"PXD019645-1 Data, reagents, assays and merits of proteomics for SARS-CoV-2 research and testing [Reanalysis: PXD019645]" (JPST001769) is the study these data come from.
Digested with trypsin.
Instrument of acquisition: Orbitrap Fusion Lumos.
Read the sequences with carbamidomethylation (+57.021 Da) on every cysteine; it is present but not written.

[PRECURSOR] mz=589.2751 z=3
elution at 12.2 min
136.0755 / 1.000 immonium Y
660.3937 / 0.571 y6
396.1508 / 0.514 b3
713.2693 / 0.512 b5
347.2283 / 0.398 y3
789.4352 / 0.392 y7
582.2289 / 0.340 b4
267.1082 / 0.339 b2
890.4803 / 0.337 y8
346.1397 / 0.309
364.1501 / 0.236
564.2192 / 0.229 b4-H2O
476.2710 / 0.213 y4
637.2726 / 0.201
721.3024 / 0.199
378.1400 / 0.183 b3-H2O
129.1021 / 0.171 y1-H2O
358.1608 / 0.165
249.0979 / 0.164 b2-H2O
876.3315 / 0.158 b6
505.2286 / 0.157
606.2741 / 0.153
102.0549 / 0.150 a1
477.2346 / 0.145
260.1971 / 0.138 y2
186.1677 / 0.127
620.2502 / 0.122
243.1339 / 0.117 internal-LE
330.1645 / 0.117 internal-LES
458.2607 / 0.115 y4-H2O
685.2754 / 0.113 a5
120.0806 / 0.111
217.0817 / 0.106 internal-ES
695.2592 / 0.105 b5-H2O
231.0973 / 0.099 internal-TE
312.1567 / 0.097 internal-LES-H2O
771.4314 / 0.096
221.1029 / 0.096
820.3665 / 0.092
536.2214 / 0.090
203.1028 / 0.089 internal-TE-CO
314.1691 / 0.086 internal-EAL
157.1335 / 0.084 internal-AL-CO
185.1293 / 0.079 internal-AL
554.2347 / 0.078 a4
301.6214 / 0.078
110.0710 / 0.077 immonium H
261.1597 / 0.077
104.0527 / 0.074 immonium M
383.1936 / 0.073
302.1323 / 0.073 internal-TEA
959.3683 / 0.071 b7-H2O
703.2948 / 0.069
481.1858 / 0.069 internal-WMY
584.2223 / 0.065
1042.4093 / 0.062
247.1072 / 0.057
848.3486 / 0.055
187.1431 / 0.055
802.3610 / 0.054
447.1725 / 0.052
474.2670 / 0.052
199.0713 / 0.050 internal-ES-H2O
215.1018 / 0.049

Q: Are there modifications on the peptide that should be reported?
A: No reportable modification.

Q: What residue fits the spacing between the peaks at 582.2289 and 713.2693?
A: Delta = 131.0404; match: methionine (M) (residue mass 131.0405).

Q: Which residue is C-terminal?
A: The residue is lysine (K).

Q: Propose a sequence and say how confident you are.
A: EHEWMYTEALESLK, almost certain